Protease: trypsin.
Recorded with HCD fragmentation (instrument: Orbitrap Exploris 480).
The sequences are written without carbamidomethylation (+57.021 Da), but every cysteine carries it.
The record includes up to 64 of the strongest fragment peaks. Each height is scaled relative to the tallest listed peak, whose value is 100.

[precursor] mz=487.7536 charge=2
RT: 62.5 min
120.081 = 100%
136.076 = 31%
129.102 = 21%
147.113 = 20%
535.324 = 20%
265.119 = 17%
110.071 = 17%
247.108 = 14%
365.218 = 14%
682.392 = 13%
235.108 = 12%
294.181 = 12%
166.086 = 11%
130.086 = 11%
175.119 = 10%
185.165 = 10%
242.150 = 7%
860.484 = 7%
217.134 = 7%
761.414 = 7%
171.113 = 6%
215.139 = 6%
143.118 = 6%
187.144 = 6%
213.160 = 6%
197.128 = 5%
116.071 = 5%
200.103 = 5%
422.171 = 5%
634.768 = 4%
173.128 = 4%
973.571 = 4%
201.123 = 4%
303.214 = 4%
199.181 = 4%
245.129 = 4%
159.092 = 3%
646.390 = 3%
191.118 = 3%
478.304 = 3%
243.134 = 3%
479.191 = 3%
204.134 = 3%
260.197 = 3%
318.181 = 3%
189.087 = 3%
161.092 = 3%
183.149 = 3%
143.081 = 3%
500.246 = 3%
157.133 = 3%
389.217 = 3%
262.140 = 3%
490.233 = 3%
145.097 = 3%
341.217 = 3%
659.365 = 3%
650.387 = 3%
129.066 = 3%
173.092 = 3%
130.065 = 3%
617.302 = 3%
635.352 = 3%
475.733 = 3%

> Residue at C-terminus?
Lysine (K).

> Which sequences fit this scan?
#1 EYFGIAFK (confidence 99%)

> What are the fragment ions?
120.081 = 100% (Imm-F)
136.076 = 31% (Imm-Y)
129.102 = 21% (y1-H2O)
147.113 = 20% (y1)
535.324 = 20% (y5)
265.119 = 17% (a2)
110.071 = 17% (?)
247.108 = 14% (?)
365.218 = 14% (y3)
682.392 = 13% (y6)
235.108 = 12% (?)
294.181 = 12% (y2)
166.086 = 11% (?)
130.086 = 11% (y1-NH3)
175.119 = 10% (?)
185.165 = 10% (?)
242.150 = 7% (int(GIA))
860.484 = 7% (?)
217.134 = 7% (?)
761.414 = 7% (?)
171.113 = 6% (int(GI))
215.139 = 6% (?)
143.118 = 6% (int(GI-CO))
187.144 = 6% (?)
213.160 = 6% (?)
197.128 = 5% (?)
116.071 = 5% (?)
200.103 = 5% (?)
422.171 = 5% (b3-H2O)
634.768 = 4% (?)
173.128 = 4% (?)
973.571 = 4% (?)
201.123 = 4% (?)
303.214 = 4% (?)
199.181 = 4% (?)
245.129 = 4% (?)
159.092 = 3% (?)
646.390 = 3% (?)
191.118 = 3% (?)
478.304 = 3% (y4)
243.134 = 3% (?)
479.191 = 3% (b4-H2O)
204.134 = 3% (?)
260.197 = 3% (?)
318.181 = 3% (int(FGI))
189.087 = 3% (?)
161.092 = 3% (?)
183.149 = 3% (?)
143.081 = 3% (?)
500.246 = 3% (?)
157.133 = 3% (?)
389.217 = 3% (int(FGIA))
262.140 = 3% (?)
490.233 = 3% (?)
145.097 = 3% (?)
341.217 = 3% (?)
659.365 = 3% (?)
650.387 = 3% (?)
129.066 = 3% (?)
173.092 = 3% (?)
130.065 = 3% (?)
617.302 = 3% (?)
635.352 = 3% (?)
475.733 = 3% (?)